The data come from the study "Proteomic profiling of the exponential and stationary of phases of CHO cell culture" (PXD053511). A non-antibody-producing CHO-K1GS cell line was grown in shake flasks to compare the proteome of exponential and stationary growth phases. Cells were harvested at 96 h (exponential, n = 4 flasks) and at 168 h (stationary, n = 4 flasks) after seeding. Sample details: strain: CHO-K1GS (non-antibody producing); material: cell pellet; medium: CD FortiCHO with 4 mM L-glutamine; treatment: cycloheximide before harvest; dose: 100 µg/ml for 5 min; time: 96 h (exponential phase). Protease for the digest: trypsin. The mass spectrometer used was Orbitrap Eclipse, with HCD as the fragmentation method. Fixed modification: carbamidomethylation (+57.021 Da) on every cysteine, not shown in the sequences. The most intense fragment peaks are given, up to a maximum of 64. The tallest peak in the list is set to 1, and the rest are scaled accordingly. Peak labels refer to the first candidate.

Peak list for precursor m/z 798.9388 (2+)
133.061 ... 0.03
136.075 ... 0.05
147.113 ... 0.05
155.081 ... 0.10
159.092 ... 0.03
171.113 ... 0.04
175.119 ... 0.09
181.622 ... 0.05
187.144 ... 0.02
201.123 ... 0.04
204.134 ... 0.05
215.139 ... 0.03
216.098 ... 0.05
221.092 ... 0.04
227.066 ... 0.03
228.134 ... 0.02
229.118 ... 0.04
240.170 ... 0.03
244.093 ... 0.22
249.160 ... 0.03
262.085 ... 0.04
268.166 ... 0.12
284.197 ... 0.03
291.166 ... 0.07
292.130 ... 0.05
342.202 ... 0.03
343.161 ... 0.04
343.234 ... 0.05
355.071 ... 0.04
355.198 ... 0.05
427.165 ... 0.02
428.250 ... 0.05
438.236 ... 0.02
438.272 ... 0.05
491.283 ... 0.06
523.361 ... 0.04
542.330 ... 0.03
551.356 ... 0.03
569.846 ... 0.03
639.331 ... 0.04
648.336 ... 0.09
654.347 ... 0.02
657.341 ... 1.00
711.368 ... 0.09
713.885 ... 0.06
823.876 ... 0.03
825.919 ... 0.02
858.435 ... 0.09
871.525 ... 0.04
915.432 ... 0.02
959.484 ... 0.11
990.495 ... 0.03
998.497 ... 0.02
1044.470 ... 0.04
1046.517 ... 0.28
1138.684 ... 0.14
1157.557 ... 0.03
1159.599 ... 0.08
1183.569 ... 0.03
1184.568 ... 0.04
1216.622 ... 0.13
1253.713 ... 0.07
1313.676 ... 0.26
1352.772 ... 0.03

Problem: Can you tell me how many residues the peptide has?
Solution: The peptide has 16 residues.

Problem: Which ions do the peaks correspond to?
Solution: 147.113 y1 | 204.134 y2 | 291.166 y3 | 491.283 y5 | 654.347 y6 | 711.368 y7 | 858.435 y8 | 959.484 y9 | 1046.517 y10 | 1159.599 y11 | 1216.622 y12 | 1313.676 y13 | 657.341 y13++ | 713.885 y14++ | 171.113 b2 | 284.197 b3 | 438.272 b5 | 551.356 b6 | 648.336 y13-H2O++ | 523.361 a6 | 155.081 internal PG | 201.123 internal LS | 221.092 internal GY | 268.166 internal GLP | 355.198 internal PGLS | 136.075 imm(Y)

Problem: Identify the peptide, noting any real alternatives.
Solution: LGLPGLSTFGYSLSGK (confident, 99%)
Likely interfering peptide: DQVDPAVQELLQLK, charge 2, m/z 798.44; its peaks: 244.093 b2 | 343.161 b3 | 871.525 y7 | 1138.684 y10 | 1253.713 y11 | 1352.772 y12